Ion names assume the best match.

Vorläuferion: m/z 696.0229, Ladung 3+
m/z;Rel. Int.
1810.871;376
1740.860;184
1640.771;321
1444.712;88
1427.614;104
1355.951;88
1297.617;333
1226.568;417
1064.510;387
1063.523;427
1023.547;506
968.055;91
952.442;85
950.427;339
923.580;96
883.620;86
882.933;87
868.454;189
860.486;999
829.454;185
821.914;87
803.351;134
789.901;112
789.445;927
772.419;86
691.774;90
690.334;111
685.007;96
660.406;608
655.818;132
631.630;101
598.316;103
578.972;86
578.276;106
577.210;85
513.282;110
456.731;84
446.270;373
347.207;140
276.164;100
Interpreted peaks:
mz,ion
276.164,y2
347.207,y3
446.270,y4
578.972,y15+++
660.406,y5
690.334,parent-NH3+++
772.419,y6-NH3
789.445,y6
860.486,y7
950.427,b9
1023.547,y8
1063.523,b10
1226.568,b11
1297.617,b12
1640.771,b14
1810.871,b16
Candidate: FGFPEGSVELYAEK[+86.0368]VATR - weak, 40%; alternatively something else - weak, 60%
Neutral mass: 2085.047 Da

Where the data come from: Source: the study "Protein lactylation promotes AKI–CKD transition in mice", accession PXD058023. The sample was obtained from Mus musculus. Sample details: material: kidney. Digestion enzyme: trypsin. Tandem mass spectra were obtained on timsTOF Pro. These are deconvoluted peaks, so an ion of higher charge, the precursor included, can appear at its 1+ m/z.